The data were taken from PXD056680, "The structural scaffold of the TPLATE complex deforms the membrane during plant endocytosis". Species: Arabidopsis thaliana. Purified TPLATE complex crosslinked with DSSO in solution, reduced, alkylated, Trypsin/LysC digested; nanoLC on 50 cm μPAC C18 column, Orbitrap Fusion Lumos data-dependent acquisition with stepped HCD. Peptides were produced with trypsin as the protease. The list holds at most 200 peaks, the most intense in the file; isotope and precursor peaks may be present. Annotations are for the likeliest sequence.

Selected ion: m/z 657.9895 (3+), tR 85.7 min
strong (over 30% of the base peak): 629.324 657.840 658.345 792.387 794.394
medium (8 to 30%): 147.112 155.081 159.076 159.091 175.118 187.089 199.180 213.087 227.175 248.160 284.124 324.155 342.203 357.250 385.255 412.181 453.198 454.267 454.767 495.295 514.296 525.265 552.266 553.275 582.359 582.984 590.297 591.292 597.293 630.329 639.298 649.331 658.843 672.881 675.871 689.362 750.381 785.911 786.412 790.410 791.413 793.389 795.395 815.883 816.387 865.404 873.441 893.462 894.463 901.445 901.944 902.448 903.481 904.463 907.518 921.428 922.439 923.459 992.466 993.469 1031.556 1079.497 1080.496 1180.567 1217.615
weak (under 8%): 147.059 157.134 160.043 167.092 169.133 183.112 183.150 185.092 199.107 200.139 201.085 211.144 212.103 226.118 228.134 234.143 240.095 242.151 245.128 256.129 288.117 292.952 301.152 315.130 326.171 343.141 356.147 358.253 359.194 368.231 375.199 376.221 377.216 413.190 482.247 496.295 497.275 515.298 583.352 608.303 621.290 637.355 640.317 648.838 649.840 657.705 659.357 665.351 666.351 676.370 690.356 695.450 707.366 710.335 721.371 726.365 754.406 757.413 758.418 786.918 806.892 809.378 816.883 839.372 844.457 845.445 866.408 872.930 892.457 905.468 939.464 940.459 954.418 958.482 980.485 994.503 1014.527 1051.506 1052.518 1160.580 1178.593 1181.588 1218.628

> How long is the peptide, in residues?
17 residues long.

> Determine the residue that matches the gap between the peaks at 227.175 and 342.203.
Here the gap is 115.028, a match for aspartate (D) with its residue mass of 115.027.

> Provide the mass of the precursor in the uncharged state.
Take the m/z, subtract 1.00728, multiply what remains by 3, and you get 1970.947 Da.

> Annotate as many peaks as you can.
175.118 (y(1)+) | 199.180 (a(2)+) | 227.175 (b(2)+) | 288.117 (int. SAE) | 324.155 (int. PPE) | 326.171 (int. LDP) | 342.203 (b(3)+) | 356.147 (int. PEE) | 368.231 (y(3)-NH3+) | 385.255 (y(3)+) | 453.198 (int. PPEE) | 497.275 (y(4)-NH3+) | 514.296 (y(4)+) | 515.298 (y(4)+ isotope) | 552.266 (int. PPEEV) | 553.275 (int. PPEEV isotope) | 629.324 (y(5)+) | 630.329 (y(5)+ isotope) | 637.355 (a(6)+) | 639.298 (int. PPEEVS) | 665.351 (b(6)+) | 666.351 (b(6)+ isotope) | 792.387 (y(6)+) | 793.389 (y(6)+ isotope) | 794.394 (b(7)+) | 795.395 (b(7)+ isotope) | 815.883 (y(14)++) | 816.387 (y(14)++ isotope) | 816.883 (y(14)++ 2nd isotope) | 893.462 (b(8)+) | 894.463 (b(8)+ isotope) | 921.428 (y(7)+) | 922.439 (y(7)+ isotope) | 980.485 (b(9)+) | 992.466 (y(8)+) | 993.469 (y(8)+ isotope) | 1079.497 (y(9)+) | 1080.496 (y(9)+ isotope) | 1180.567 (b(11)+)

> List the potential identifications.
1) LLDPPEEVSAEYDEPLR	secure, 99%

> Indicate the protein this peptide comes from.
(thale cress) hypothetical protein (AT9943_LOCUS17649, A0A7G2F699), residues 2225 to 2241; number of other genes with the same peptide: 9.

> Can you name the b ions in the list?
b2, b3, b6, b7, b8, b9 and b11.

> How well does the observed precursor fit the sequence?
m/z (calc) = 657.9897; error = -0.3 ppm.